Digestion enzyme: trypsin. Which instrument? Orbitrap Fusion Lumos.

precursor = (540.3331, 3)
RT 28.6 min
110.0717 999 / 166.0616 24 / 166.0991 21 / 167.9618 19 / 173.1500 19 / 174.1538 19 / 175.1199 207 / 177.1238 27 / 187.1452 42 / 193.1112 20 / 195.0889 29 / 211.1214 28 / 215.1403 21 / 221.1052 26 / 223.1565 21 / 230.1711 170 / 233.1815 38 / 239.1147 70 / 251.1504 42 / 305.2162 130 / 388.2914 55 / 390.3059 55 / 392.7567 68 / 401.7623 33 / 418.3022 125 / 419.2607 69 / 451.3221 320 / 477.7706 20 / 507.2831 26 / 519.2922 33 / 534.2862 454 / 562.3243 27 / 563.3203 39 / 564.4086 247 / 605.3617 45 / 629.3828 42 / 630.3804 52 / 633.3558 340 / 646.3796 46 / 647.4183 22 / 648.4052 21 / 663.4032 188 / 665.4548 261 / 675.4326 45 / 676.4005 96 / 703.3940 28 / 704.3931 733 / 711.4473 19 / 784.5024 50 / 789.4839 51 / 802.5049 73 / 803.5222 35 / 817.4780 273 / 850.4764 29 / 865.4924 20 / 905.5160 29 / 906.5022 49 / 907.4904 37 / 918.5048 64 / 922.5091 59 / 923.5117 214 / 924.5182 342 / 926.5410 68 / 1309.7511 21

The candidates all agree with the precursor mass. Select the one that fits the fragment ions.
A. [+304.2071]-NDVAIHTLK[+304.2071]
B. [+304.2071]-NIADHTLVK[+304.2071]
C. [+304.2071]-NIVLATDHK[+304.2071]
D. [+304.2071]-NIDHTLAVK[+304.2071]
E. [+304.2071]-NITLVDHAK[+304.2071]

A

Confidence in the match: very strong
Peak identities: 451.3221 is y1, 564.4086 is y2, 665.4548 is y3, 401.7623 is y4++, 419.2607 is b1, 534.2862 is b2, 633.3558 is b3, 704.3931 is b4, 817.4780 is b5, 477.7706 is b6++, 784.5024 is y4-H2O, 392.7567 is y4-H2O++, 519.2922 is b7-H2O++, 605.3617 is a3, 676.4005 is a4, 789.4839 is a5, 187.1452 is internal-TL-CO, 211.1214 is internal-HT-CO, 215.1403 is internal-TL, 221.1052 is internal-HT-H2O, 223.1565 is internal-IH-CO, 239.1147 is internal-HT, 251.1504 is internal-IH, 110.0717 is imm. H, 305.2162 is intact tag